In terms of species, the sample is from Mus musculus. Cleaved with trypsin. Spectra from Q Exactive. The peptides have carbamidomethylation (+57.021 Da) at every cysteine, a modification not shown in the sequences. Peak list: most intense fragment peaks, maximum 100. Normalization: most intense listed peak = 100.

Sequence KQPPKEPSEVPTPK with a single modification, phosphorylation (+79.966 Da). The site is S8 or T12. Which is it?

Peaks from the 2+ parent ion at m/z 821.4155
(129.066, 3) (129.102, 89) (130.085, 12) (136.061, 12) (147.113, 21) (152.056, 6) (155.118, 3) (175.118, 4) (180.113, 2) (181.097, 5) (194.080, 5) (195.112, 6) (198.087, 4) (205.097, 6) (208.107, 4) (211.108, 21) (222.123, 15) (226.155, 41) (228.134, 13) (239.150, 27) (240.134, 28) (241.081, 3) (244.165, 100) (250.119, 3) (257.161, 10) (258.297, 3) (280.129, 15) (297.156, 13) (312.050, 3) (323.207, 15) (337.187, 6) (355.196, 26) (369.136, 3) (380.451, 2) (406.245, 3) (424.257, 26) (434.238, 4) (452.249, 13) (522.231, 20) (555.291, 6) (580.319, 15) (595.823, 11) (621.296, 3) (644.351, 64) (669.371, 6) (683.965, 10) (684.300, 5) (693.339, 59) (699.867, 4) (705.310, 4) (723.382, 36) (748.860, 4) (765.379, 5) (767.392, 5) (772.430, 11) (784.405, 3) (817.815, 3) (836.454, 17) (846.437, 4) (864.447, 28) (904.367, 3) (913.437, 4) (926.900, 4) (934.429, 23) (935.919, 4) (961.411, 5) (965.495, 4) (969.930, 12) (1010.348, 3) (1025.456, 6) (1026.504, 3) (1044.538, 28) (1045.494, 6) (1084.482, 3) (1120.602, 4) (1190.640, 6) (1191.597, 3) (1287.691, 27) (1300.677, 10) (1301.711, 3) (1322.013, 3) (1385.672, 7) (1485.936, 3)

Site assignment: T12 (KQPPKEPSEVPT(ph)PK). On the basis of y4 at 522.231, y5 at 621.296 and b10 at 1120.602, the site that fits is T12, not S8.

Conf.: 99%
Peak assignments:
  244.165 y2
  129.102 y1-H2O
  644.351 y12-H3PO4(2+)
  693.339 y12(2+)
  226.155 y2-H2O
  240.134 b2-NH3
  239.150 b2-H2O
  1287.691 y12-H3PO4
  355.196 int(PKE)
  424.257 y4-H3PO4
  934.429 y8
  147.113 y1
  522.231 y4
  836.454 y8-H3PO4
  323.207 int(PPK)
  452.249 int(PPKE)
  130.085 y1-NH3
  595.823 y11-H3PO4(2+)
  772.430 p-H3PO4(2+)
  257.161 b2
  1300.677 b12-H3PO4
  1385.672 y12
  1190.640 y11-H3PO4
  337.187 b3-NH3
  195.112 int(PP)
  965.495 y9-H3PO4
  748.860 y13-NH3(2+)
  434.238 b4-NH3
  1120.602 b10
  621.296 y5